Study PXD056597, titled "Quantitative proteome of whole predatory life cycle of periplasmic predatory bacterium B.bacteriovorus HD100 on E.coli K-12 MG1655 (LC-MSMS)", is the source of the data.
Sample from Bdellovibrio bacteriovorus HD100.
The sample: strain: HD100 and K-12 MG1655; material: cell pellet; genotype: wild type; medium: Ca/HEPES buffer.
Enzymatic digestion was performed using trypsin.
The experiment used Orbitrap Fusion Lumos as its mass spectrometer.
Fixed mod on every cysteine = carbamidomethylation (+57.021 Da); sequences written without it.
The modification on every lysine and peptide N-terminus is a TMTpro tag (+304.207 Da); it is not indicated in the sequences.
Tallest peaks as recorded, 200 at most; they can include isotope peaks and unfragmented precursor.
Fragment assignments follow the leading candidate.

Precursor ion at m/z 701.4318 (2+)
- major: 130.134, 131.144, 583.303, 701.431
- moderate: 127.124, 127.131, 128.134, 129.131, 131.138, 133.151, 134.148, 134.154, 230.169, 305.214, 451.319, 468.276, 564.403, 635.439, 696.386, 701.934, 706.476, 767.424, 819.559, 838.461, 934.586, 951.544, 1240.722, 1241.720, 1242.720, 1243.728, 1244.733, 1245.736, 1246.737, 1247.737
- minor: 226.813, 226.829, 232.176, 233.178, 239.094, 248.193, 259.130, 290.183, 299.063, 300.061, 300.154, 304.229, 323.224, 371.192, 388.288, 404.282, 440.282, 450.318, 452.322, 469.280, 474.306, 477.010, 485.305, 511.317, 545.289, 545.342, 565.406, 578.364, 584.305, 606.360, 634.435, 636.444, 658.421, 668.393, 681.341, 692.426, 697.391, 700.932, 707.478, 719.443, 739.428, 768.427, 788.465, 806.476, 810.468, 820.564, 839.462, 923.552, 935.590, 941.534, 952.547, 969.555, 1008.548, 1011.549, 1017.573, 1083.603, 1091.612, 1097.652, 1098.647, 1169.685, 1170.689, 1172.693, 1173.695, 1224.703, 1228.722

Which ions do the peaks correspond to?
m/z 451.32: y1 +K
m/z 564.40: y2 +I
m/z 635.44: y3 +A
m/z 706.48: y4 +A
m/z 819.56: y5 +L
m/z 934.59: y6 +D
m/z 468.28: b1 +Y
m/z 583.30: b2 +D
m/z 696.39: b3 +L
m/z 767.42: b4 +A
m/z 838.46: b5 +A
m/z 951.54: b6 +I
m/z 440.28: a1
m/z 668.39: a3
m/z 739.43: a4
m/z 810.47: a5
m/z 923.55: a6
m/z 692.43: precursor-18^2+
m/z 701.43: precursor^2+
m/z 300.15: internal DLA
m/z 371.19: internal DLAA
m/z 305.21: tag ion
m/z 127.12: tag reporter
m/z 127.13: tag reporter
m/z 128.13: tag reporter
m/z 129.13: tag reporter
m/z 130.13: tag reporter
m/z 131.14: tag reporter
m/z 131.14: tag reporter
m/z 133.15: tag reporter
m/z 134.15: tag reporter
m/z 134.15: tag reporter
m/z 452.32: y1 13C
m/z 469.28: b1 13C
m/z 565.41: y2 13C
m/z 584.31: b2 13C
m/z 636.44: y3 13C
m/z 697.39: b3 13C
m/z 701.93: precursor^2+ 13C
m/z 707.48: y4 13C
m/z 768.43: b4 13C
m/z 820.56: y5 13C
m/z 839.46: b5 13C
m/z 935.59: y6 13C
m/z 952.55: b6 13C

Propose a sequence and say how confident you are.
YDLAAIK
Certainty: 99%

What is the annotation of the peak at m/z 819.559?
The m/z 819.559 peak is y5, meaning the last 5 residues (LAAIK), charge 1+.

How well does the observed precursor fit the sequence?
The theoretical value, m/z 701.4335, yields a relative error of -2.4 ppm.

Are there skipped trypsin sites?
Zero missed sites.

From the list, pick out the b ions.
b1, b2, b3, b4, b5 and b6.